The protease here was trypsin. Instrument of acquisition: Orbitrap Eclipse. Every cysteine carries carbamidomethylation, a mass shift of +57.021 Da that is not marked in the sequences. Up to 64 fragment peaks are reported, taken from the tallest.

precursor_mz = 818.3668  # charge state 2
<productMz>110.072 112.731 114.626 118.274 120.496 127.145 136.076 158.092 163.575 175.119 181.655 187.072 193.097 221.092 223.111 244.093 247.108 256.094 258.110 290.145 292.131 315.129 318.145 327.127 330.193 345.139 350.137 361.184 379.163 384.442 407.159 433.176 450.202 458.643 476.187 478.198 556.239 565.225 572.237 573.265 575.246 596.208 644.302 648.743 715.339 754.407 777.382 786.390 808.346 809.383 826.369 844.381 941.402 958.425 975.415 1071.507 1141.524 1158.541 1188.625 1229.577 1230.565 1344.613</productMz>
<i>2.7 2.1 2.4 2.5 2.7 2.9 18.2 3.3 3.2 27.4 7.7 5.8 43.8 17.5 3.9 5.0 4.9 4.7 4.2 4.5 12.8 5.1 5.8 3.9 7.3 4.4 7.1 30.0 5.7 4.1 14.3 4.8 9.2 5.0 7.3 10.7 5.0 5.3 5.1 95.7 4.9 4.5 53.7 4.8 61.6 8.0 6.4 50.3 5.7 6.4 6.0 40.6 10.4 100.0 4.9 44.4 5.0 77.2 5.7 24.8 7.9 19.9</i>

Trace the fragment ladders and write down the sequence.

For precursor m/z 818.3668 and charge 2+: neutral mass 1634.719 Da.

y series, read from the C-terminus, beginning at water plus a proton (19.018):
y1 175.119: +156.101 = R
y2 290.145: +115.026 = D
y3 361.184: +71.039 = A
y5 573.265: +212.081 = perhaps D + P (order unknown)
y6 644.302: +71.037 = A
y7 715.339: +71.037 = A
y8 844.381: +129.042 = E
y9 958.425: +114.044 = N
y10 1071.507: +113.082 = L/I
y11 1158.541: +87.034 = S
y12 1229.577: +71.036 = A
y13 1344.613: +115.036 = D
Last y -> MH+ (whole peptide): 291.11 = perhaps Q + Y (order unknown)

b ladder (N-terminus first), start = proton (1.007):
b2 221.092: +220.085 = perhaps G + Y (order unknown)
b3 292.131: +71.039 = A
b4 407.159: +115.028 = D
b5 478.198: +71.039 = A
b6 565.225: +87.027 = S

These steps get as far as [gap 220.085]ADASLNEAA[gap 212.081]ADR, leaving the gaps open. Each L may be isoleucine.

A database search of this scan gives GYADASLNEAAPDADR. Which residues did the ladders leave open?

- GY: calculated 220.085, observed 220.085
- PD: calculated 212.080, observed 212.081
Calculated mass 1634.717 Da; observed 1634.719 Da.

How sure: near certain, 99%
Fragment matches: immonium Y = 136.08 | y1-NH3 = 158.09 | y1 = 175.12 | AD internal = 187.07 | a2 = 193.10 | b2 = 221.09 | NE internal = 244.09 | ADA internal = 258.11 | y2 = 290.15 | b3 = 292.13 | NEA internal = 315.13 | ADAS internal = 345.14 | YAD internal = 350.14 | y3 = 361.18 | a4 = 379.16 | b4 = 407.16 | a5 = 450.20 | b5 = 478.20 | y5-NH3 = 556.24 | b6 = 565.23 | y5 = 573.27 | y6 = 644.30 | y7 = 715.34 | y8-H2O = 826.37 | y8 = 844.38 | y9-NH3 = 941.40 | y9 = 958.43 | b10-NH3 = 975.42 | y10 = 1071.51 | y11-NH3 = 1141.52 | y11 = 1158.54 | y12 = 1229.58 | y13 = 1344.61